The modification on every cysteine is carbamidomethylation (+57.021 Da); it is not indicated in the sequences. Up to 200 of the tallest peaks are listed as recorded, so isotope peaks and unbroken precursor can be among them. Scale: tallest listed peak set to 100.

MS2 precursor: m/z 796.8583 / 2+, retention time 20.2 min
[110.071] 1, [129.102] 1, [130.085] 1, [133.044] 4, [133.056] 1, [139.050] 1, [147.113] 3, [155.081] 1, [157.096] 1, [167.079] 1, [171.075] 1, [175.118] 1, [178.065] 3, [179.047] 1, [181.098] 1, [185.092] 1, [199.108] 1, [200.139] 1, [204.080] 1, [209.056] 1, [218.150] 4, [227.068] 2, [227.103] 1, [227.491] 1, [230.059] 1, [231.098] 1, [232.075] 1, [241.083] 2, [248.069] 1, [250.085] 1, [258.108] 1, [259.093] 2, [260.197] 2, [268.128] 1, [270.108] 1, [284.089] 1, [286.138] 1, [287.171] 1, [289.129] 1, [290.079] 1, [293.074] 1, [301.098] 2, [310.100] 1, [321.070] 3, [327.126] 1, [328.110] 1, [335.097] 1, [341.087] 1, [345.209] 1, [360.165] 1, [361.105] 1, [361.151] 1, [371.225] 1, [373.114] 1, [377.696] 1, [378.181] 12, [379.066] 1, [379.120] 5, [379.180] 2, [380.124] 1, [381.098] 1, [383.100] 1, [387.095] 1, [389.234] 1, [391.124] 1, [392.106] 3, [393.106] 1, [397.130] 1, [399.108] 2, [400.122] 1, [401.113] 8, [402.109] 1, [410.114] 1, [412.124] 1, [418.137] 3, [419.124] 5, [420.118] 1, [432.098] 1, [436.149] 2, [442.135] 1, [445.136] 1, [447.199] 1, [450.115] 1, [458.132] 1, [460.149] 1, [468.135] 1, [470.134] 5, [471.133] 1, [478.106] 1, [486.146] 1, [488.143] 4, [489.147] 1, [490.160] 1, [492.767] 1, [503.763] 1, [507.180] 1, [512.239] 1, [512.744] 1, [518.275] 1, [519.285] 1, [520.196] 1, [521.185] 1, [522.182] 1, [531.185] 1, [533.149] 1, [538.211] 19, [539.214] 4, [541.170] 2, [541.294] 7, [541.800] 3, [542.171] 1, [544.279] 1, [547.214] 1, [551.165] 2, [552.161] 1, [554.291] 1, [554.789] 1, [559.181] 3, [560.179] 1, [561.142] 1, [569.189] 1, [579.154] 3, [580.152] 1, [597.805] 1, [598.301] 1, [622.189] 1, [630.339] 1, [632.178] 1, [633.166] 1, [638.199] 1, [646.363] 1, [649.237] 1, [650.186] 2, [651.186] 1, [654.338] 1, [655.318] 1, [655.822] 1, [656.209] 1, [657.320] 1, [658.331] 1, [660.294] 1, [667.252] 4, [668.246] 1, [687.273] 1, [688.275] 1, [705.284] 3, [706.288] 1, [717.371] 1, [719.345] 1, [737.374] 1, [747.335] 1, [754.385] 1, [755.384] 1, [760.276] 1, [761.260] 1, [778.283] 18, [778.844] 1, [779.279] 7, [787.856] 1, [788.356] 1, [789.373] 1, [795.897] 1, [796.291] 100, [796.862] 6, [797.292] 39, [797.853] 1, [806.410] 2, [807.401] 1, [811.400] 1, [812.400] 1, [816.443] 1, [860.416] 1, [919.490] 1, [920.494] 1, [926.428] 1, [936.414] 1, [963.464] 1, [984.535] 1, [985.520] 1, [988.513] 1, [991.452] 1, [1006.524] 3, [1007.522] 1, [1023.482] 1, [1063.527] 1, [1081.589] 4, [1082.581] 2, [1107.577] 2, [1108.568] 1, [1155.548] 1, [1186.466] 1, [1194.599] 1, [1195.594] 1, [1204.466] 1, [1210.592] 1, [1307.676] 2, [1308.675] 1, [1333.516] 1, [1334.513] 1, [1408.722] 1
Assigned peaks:
m/z 538.211: b10++
m/z 796.862: precursor++
m/z 667.252: b12++
m/z 133.044: Imm-C(cam)
m/z 1006.524: y8
m/z 147.113: y1
m/z 806.410: y6
m/z 260.197: y2
m/z 399.108: b4
m/z 227.068: b2
m/z 1107.577: y9
m/z 129.102: y1-H2O
m/z 486.146: b5
m/z 1333.516: b12
m/z 787.856: precursor-H2O++
m/z 284.089: b3
m/z 597.805: y10++
m/z 1007.522: y8 iso1
m/z 788.356: precursor-H2O++ iso1
m/z 919.490: y7
m/z 1194.599: y10
m/z 656.209: b7-H2O
m/z 569.189: b6-H2O
m/z 518.275: y4
m/z 468.135: b5-H2O
m/z 130.085: y1-NH3
m/z 381.098: b4-H2O
m/z 1204.466: b11
m/z 1334.513: b12 iso1
m/z 1195.594: y10 iso1
m/z 920.494: y7 iso1
m/z 503.763: y8++
m/z 209.056: b2-H2O
m/z 789.373: y6-NH3
m/z 389.234: y3
m/z 988.513: y8-H2O
m/z 655.822: y11++ iso1
m/z 554.789: y9++ iso1
m/z 554.291: y9++
m/z 655.318: y11++
m/z 371.225: y3-H2O
m/z 1186.466: b11-H2O
Best match: EN[-17.0265]GDSTSLCKEELK
Probability correct: 70%
Other contenders: nothing close
Neutral mass: 1591.702 Da

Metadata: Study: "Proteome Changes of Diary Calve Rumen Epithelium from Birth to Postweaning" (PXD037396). Sample from Bos taurus. Conditions of this sample: strain: Holstein; material: rumen epithelium. The protease here was trypsin. Note that the data were acquired on Q Exactive HF with HCD fragmentation.